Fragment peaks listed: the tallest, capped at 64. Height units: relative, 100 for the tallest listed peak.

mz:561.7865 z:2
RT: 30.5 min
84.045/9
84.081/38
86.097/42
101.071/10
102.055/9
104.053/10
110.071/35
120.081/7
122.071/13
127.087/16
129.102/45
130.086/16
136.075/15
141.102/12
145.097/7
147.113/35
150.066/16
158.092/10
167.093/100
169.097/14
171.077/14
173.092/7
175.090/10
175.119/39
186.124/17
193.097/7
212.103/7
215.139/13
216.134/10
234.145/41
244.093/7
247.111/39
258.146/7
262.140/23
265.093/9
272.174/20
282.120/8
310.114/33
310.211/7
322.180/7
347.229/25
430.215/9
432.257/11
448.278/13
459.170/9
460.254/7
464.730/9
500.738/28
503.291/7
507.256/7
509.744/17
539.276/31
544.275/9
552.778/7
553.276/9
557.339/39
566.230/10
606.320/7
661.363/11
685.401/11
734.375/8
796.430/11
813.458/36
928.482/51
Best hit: H(cam)DQQPAITR
Estimated confidence: moderate
Alternatives: (cam)-HDQQPAITR (very weak)
The peaks do not settle the modification site.
Identified fragments, assuming the first:
- imm(Q-NH3), 84.05
- imm(L/I), 86.10
- imm(Q), 101.07
- imm(H), 110.07
- y1-NH3+, 158.09
- a1+, 167.09
- y1+, 175.12
- a2+, 282.12
- b2+, 310.11
- prec-H2O++, 552.78
- prec-NH3++, 553.28
- y5+, 557.34
- b4+, 566.23
- y6+, 685.40
- y7-NH3+, 796.43
- y7+, 813.46
- y8+, 928.48

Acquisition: Sample source (organism): Mus musculus. Conditions of this sample: genotype: wild type. Proteolysis: trypsin. Fragment spectra were generated by HCD and measured on Q Exactive Plus.